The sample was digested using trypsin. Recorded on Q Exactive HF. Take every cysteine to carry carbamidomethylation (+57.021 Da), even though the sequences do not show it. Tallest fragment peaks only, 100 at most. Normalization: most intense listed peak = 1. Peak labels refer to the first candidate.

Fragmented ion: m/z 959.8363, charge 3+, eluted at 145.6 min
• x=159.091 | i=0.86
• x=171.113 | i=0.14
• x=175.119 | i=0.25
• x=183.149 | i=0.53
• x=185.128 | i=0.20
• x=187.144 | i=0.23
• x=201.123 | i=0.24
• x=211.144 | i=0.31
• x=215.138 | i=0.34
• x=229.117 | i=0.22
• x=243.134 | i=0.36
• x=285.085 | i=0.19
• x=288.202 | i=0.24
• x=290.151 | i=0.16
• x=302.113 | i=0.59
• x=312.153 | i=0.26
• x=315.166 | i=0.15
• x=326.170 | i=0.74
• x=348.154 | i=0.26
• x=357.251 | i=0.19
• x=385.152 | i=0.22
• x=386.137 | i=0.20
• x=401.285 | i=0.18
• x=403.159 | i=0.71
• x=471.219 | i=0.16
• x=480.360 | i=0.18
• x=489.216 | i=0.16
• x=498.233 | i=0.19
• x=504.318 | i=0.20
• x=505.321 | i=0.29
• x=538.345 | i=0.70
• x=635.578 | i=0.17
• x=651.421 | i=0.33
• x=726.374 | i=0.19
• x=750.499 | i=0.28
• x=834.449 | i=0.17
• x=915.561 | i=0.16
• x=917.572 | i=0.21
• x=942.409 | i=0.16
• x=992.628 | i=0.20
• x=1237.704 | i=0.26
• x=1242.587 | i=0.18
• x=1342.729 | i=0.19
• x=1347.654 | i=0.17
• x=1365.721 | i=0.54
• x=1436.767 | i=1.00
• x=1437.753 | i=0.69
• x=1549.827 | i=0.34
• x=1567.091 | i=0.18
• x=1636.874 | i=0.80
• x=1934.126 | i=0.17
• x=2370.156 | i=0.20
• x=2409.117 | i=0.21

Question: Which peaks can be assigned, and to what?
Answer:
175.119  y1
288.202  y2
401.285  y3
538.345  y4
651.421  y5
750.499  y6
992.628  y8
1365.721  y11
1436.767  y12
1636.874  y14
302.113  b2
403.159  b3
385.152  b3-H2O
498.233  b4-H2O
171.113  int. GL
183.149  int. PL-CO
185.128  int. LA
187.144  int. TL-CO
201.123  int. LS
211.144  int. PL
215.138  int. TL
229.117  int. LD
243.134  int. LE
326.170  int. PLD
159.091  immonium W

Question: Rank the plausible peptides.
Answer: WDTLEPLDTGLSLAEDEELVLHLLR
Confidence: 99%
Also possible: none